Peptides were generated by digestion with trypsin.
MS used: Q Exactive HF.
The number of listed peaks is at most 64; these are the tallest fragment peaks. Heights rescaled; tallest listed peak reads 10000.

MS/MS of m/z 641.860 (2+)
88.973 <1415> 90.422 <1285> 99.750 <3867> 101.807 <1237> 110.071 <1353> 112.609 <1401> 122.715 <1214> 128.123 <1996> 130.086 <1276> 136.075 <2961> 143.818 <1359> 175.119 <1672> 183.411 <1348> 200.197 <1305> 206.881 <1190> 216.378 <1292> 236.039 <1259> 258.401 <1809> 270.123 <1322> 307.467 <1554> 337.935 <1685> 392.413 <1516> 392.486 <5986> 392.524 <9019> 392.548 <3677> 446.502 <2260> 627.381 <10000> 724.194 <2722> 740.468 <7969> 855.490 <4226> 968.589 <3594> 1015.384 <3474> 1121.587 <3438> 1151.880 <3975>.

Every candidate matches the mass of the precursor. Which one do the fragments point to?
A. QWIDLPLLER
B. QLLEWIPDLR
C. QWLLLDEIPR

A = QWIDLPLLER.

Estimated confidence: near certain
Fragment ions:
175.119 y(1) +R
627.381 y(5)
740.468 y(6) +L
855.490 y(7) +D
968.589 y(8) +I